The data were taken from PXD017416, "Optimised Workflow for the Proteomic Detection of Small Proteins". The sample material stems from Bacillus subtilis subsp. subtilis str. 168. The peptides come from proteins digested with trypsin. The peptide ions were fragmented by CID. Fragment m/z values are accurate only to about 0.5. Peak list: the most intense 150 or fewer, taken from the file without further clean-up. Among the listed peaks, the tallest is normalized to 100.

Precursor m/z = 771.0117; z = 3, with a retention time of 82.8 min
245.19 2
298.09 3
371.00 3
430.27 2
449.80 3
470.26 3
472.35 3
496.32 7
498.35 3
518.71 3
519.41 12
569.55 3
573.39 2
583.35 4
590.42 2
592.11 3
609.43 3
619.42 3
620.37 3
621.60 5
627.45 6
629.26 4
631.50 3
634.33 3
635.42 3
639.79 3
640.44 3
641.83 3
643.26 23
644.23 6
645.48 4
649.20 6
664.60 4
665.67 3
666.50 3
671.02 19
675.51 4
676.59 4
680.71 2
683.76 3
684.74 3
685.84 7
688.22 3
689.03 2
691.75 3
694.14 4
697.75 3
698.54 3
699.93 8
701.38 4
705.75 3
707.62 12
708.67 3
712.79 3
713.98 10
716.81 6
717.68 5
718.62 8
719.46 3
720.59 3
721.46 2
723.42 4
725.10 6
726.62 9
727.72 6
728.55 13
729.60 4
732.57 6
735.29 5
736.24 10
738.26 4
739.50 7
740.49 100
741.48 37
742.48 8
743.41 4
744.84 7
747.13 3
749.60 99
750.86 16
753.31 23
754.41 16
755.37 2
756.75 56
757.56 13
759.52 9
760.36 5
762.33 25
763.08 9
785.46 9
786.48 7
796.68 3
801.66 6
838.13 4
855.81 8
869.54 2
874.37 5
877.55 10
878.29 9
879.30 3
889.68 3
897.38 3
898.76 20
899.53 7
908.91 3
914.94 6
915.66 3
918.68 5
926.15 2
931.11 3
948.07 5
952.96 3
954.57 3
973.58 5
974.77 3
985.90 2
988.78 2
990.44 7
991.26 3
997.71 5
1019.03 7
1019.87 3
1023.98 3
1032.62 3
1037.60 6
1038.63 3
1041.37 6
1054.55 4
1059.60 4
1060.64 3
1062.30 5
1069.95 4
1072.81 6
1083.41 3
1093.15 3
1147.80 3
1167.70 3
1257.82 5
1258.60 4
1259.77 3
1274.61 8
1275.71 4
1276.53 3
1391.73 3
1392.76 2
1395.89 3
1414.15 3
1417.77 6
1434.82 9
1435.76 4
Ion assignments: 496.32 is y4, 519.41 is y8^2, 643.26 is y5, 644.23 is y5+i, 671.02 is y16^3, 707.62 is y11^2, 713.98 is y17^3, 740.49 is y6, 741.48 is y6+i, 785.46 is b6, 877.55 is y7, 878.29 is y14^2, 898.76 is b7, 1037.60 is y8, 1038.63 is y8+i, 1274.61 is b10, 1275.71 is b10+i, 1434.82 is b11, 1435.76 is b11+i
Match: [+43.0058]-EEVRVEIC[+57.0215]SEC[+57.0215]HPFYTGR
P(correct): 55%
Precursor neutral mass: 2310.013 Da